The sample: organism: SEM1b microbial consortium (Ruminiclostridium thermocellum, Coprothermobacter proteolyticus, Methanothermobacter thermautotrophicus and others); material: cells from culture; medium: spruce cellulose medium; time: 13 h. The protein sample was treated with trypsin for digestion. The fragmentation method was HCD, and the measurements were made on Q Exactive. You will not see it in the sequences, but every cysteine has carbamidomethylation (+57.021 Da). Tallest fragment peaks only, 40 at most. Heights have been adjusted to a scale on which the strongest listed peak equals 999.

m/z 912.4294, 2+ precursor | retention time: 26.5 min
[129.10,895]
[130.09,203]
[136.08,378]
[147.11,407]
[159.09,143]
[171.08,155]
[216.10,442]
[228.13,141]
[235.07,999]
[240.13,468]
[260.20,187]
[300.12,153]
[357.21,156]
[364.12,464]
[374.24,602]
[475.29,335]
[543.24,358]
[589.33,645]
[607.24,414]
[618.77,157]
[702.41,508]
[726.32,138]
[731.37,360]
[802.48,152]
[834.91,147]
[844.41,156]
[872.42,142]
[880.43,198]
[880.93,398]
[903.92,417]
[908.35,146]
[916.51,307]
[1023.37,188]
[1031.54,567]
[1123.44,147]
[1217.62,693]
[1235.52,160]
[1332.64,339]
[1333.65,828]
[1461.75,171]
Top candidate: M(+15.99)SEKDWDDVLNTNLK (firm)
Modified residues: oxidation on M1
Elemental formula: C77H122N20O29S
Monoisotopic mass: 1822.8407 Da
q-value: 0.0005
Taxon: Acetivibrio thermocellus
Observed mass: 1822.844 Da
Fragment matches:
  147.11 y1
  260.20 y2
  374.24 y3
  475.29 y4
  589.33 y5
  702.41 y6
  916.51 y8
  1031.54 y9
  1217.62 y10
  1332.64 y11
  235.07 b2
  364.12 b3
  607.24 b5
  908.35 b7
  1023.37 b8
  1235.52 b10
  129.10 y1-H2O
  130.09 y1-NH3
  357.21 y3-NH3
  171.08 b2-CH4SO
  300.12 b3-CH4SO
  543.24 b5-CH4SO
  880.43 precursor-CH4SO 2+
  903.92 precursor-NH3 2+
  216.10 internal NT
  228.13 internal LN
  159.09 immonium W
  880.93 precursor-CH4SO 2+ isotope